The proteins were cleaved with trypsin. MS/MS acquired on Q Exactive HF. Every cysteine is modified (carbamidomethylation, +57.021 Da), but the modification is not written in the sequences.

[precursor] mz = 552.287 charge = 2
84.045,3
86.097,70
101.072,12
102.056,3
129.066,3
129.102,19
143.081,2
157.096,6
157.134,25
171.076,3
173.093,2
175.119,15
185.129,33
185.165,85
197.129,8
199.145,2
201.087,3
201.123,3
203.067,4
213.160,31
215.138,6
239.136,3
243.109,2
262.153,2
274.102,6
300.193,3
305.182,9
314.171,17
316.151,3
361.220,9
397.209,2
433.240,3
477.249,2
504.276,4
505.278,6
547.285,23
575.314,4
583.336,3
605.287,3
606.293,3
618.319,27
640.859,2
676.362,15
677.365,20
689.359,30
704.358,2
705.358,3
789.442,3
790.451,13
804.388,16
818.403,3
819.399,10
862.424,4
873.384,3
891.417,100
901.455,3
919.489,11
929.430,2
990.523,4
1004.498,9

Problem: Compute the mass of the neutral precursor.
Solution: 1102.559 Da, which is the difference m/z − 1.00728 multiplied by 2.

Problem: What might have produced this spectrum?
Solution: VLSDAAGEVSR
Estimated confidence: 99%

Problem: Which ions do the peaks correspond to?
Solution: y1 (175.119), y2 (262.153), y3 (361.220), y5 (547.285), y6 (618.319), y7 (689.359), y8 (804.388), y9 (891.417), y10 (1004.498), b2 (213.160), b3 (300.193), b4-H2O (397.209), a2 (185.165), internal-AG-CO (101.072), internal-AG (129.066), internal-AA (143.081), internal-LS (201.123), internal-SD (203.067), internal-SDA (274.102), internal-LSD (316.151), imm E-H2O (84.045), imm L/I (86.097), imm E (102.056)
Further peaks fit a co-eluting peptide: LAEITAAQTGK (2+, m/z 551.81): b2 (185.129), y3 (305.182), b3 (314.171), y4 (433.240), y5 (504.276), y6 (575.314), y7 (676.362)